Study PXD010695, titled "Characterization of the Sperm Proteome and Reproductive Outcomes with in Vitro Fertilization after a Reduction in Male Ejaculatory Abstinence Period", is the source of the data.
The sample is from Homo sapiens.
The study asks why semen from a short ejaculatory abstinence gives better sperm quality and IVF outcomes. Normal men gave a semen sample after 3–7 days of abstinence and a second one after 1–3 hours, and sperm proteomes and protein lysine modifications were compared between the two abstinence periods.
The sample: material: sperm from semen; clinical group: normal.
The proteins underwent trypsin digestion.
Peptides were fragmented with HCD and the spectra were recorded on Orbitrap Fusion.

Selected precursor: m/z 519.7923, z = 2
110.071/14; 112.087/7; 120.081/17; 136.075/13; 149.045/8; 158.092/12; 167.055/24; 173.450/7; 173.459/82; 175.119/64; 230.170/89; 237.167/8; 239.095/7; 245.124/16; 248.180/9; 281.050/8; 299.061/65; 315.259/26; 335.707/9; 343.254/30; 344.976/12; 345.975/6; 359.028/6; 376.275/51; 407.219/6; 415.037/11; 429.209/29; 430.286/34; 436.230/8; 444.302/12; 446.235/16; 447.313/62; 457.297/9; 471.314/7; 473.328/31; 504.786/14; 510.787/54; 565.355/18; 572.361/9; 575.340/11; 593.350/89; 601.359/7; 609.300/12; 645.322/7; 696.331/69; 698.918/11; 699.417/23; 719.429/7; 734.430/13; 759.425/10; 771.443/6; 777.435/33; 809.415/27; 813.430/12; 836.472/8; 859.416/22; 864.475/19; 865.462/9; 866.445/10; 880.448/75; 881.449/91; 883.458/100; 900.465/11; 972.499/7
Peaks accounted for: 112.087 -> imm R-NH3, 136.075 -> imm Y, 158.092 -> y1-NH3, 175.119 -> y1, 230.170 -> intact tag, 245.124 -> y2-NH3, 315.259 -> a1, 343.254 -> b1, 429.209 -> y4-NH3, 430.286 -> b2, 446.235 -> y4, 510.787 -> prec-H2O++, 565.355 -> a3, 575.340 -> b3-H2O, 593.350 -> b3, 609.300 -> y5, 696.331 -> y6, 759.425 -> b5-H2O, 777.435 -> b5, 836.472 -> a6, 864.475 -> b6
Possible sequences:
1) (+229.16)-ISYPSSR: 98%
Formula: C43[13C]4H76N11[15N]O14 | Calculated monoisotopic mass: 1037.5708 Da | Explained intensity: 41% | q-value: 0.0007 | Source protein: Semenogelin-2 (SEMG2, Q02383)